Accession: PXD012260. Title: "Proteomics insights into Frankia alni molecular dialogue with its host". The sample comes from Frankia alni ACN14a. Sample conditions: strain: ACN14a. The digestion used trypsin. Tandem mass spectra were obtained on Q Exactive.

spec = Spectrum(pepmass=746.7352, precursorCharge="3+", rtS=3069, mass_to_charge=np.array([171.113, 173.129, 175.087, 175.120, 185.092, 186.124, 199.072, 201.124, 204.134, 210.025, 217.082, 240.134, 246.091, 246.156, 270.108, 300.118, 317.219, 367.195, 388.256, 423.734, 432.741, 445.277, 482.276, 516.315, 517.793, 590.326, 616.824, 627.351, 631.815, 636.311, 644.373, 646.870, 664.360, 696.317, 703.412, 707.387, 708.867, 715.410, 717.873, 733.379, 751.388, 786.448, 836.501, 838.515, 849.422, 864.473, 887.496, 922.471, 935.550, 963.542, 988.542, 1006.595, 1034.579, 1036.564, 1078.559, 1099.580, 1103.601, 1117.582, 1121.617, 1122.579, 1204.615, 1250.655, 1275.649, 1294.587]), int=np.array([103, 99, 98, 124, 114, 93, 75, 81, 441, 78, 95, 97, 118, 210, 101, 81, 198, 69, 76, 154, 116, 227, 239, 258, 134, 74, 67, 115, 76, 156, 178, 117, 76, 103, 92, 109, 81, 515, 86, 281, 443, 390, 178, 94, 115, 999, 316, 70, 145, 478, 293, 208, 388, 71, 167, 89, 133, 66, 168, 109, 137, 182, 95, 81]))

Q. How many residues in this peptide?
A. It has 23 residues.

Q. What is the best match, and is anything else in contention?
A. RGVFFGSIVASETTAAQAGAIGK (prob. 99%)

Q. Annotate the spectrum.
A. 204.134 y2+; 317.219 y3+; 388.256 y4+; 445.277 y5+; 516.315 y6+; 644.373 y7+; 715.410 y8+; 786.448 y9+; 887.496 y10+; 988.542 y11+; 1117.582 y12+; 1204.615 y13+; 1275.649 y14+; 664.360 b6+; 751.388 b7+; 864.473 b8+; 432.741 b8++; 963.542 b9+; 482.276 b9++; 1034.579 b10+; 517.793 b10++; 1121.617 b11+; 1250.655 b12+; 186.124 y2-H2O+; 627.351 y7-NH3+; 1099.580 y12-H2O+; 733.379 b7-H2O+; 367.195 b7-H2O++; 423.734 b8-H2O++; 1103.601 b11-H2O+; 616.824 b12-H2O++; 717.873 b14-H2O++; 935.550 a9+; 171.113 internal VA; 173.129 internal SI-CO; 199.072 internal SE-H2O; 201.124 internal SI; 217.082 internal SE

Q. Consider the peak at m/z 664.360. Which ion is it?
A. The identity of the m/z 664.360 peak is b6+: the first 6 residues (RGVFFG), charge 1+.